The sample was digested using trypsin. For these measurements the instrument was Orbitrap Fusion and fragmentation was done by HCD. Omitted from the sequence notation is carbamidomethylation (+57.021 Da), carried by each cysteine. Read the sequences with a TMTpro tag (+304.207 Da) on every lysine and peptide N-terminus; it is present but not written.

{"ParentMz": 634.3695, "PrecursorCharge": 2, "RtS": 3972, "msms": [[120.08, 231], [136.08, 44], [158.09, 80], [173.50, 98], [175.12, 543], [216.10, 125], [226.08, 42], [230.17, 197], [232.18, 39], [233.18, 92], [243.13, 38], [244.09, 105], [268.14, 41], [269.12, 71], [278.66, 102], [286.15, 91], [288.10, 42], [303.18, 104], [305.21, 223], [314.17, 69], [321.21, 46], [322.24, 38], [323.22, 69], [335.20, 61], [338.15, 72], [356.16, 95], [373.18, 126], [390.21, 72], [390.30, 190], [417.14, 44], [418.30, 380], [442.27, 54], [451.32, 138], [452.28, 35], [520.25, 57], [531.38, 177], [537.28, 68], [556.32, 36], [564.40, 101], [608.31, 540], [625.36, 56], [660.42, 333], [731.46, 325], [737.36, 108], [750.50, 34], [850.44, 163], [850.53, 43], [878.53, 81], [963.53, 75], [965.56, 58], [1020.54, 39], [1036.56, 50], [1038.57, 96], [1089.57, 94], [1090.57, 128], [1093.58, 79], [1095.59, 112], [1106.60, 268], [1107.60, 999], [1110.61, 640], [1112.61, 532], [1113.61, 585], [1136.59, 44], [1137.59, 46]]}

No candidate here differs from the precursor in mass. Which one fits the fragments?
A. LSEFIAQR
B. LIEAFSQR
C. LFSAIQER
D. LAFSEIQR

The peptide is LIEAFSQR (B). Counting the matched b and y ions gives 5 for A, 13 for B, 3 for C and 6 for D.

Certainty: firm, 99%
Matched peaks: imm. F = 120.08, y1-NH3 = 158.09, y1 = 175.12, y2-NH3 = 286.15, y2 = 303.18, whole tag = 305.21, int. IEA = 314.17, y3-NH3 = 373.18, y3 = 390.21, a1 = 390.30, b1 = 418.30, y4-NH3 = 520.25, b2 = 531.38, y4 = 537.28, y5 = 608.31, p-H2O(2+) = 625.36, b3 = 660.42, b4 = 731.46, y6 = 737.36, y7 = 850.44, a5 = 850.53, b5 = 878.53, b6 = 965.56